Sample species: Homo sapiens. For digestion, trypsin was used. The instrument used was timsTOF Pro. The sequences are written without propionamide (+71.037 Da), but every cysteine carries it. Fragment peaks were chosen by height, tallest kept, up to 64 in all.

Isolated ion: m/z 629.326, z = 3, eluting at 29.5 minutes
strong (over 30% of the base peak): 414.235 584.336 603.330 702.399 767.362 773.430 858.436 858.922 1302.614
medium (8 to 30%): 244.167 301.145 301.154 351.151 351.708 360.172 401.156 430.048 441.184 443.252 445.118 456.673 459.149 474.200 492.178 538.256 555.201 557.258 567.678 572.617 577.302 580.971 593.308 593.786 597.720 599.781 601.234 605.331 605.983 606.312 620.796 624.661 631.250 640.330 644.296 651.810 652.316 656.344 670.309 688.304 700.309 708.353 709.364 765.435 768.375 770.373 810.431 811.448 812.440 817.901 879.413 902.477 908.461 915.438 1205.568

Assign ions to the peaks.
| m/z | ion |
|---|---|
| 603.330 | y_5 |
| 773.430 | y_7 |
| 1302.614 | y_11 |
| 858.436 | y_15(2+) |
| 584.336 | b_6 |
| 414.235 | GDKL internal |
| 702.399 | y_6 |
| 810.431 | b_8 |
| 244.167 | y_2 |
| 902.477 | y_8 |
| 360.172 | CGK internal |
| 652.316 | y_11(2+) iso1 |
| 474.200 | CEAV internal |
| 651.810 | y_11(2+) |
| 708.353 | y_12(2+) |
| 351.708 | y_6(2+) |
| 1205.568 | y_10 |
| 572.617 | y_15(3+) |
| 557.258 | b_10(2+) |

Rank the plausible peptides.
AVGDKLPECEAVCGKPK
Match confidence: almost certain